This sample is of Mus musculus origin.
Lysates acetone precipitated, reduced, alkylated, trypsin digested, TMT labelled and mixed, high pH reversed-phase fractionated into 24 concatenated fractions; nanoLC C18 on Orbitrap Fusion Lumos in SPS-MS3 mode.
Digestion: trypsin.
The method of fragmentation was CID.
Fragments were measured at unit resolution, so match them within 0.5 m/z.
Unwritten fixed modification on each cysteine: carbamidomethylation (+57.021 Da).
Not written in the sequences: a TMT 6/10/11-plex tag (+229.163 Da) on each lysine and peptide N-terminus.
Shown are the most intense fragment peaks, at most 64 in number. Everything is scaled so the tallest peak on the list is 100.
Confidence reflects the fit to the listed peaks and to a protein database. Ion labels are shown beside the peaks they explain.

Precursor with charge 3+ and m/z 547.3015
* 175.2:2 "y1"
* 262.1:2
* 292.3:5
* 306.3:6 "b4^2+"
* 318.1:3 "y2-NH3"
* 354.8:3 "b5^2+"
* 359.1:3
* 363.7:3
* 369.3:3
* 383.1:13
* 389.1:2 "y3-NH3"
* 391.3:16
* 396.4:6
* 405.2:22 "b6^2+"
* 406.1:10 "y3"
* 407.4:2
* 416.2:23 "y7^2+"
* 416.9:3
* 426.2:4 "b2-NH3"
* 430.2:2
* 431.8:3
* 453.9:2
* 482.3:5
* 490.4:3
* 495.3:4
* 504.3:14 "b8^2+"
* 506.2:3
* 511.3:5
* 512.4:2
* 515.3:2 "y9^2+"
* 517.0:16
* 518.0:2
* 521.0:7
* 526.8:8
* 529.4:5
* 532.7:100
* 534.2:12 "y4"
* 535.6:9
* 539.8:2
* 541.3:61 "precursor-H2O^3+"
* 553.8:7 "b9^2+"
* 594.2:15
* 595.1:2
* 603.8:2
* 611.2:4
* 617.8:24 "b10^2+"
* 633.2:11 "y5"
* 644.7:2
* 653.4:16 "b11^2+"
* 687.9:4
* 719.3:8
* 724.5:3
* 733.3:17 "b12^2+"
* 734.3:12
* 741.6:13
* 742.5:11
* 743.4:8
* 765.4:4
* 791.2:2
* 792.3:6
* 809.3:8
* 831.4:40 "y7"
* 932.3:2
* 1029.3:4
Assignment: RGPAPTPTVQACR (99%)
Precursor mass error: -0.0 ppm | Share of listed intensity explained: 45% | Cleavages seen: 8 of 12 | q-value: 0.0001 | Organism: Mus musculus